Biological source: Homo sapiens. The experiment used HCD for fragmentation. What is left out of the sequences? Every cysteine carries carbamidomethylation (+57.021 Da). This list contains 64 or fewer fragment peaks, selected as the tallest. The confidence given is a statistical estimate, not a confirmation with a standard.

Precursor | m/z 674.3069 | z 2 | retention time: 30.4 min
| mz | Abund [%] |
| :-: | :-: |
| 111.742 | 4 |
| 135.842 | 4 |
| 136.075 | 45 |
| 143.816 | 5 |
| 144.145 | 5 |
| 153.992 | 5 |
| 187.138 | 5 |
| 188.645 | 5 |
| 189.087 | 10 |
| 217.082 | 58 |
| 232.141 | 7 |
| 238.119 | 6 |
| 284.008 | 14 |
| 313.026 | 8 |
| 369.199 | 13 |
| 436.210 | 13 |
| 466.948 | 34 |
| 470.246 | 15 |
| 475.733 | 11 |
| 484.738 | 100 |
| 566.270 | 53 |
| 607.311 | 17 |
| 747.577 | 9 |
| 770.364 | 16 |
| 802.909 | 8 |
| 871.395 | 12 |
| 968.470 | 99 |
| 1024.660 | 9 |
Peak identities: 232.141 is y2 +GR, 369.199 is y3 +H, 470.246 is y4 +T, 607.311 is y5 +H, 770.364 is y6 +Y, 436.210 is y7++ +T, 968.470 is y8 +P, 484.738 is y8++, 566.270 is y9++ +Y, 217.082 is b2 +SE, 475.733 is y8-H2O++, 189.087 is a2, 136.075 is Y immonium
Potential peptides:
1) SEYPTYHTHGR 99%
Modified residues: none; Molecular formula: C59H82N18O19; Calculated mass: 1346.6004 Da; Mass error: -0.8 ppm; Taxon: Homo sapiens; Precursor neutral mass: 1346.599 Da